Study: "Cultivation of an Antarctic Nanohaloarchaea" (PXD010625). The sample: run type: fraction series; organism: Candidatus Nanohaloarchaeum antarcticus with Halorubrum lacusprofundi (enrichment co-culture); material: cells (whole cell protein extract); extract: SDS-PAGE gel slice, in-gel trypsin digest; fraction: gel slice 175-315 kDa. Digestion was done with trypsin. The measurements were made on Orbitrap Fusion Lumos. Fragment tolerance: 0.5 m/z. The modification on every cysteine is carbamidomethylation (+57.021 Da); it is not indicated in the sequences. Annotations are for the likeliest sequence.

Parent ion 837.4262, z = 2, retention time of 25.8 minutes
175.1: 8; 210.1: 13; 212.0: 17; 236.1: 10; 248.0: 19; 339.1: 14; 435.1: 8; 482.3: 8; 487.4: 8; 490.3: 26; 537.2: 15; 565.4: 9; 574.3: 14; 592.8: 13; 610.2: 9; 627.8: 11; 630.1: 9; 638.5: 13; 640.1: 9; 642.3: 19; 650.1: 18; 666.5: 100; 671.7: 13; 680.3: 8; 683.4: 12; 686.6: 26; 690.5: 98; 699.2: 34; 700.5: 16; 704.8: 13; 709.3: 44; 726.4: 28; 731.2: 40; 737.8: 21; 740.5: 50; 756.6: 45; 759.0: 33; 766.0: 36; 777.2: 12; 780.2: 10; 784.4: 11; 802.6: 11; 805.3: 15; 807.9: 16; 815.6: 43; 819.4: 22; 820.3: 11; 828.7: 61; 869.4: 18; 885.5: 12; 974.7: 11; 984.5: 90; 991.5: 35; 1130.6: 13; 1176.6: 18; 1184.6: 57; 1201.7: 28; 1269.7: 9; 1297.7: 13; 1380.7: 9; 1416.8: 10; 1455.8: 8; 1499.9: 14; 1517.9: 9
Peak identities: y1 175.1; y4 490.3; y6 690.5; y7 805.3; y9 991.5; y10 2+ 574.3; y12 2+ 666.5; b7 683.4; b8 740.5; b9 869.4; b9 2+ 435.1; b10 984.5; b12 1184.6; b12 2+ 592.8; b13 1297.7; b15 1499.9; y9-H2O 2+ 487.4; y10-NH3 1130.6; y10-H2O 2+ 565.4; b3-H2O 210.1; b14-H2O 1380.7; a13 1269.7; prec-H2O 2+ 828.7
Interpretation: VAGDIARGEDAELTTR
Certainty: 99%
Modifications: none
Monoisotopic mass: 1672.8380 Da
Mass error: -0.1 ppm
Intensity explained: 48%
Measured neutral mass: 1672.838 Da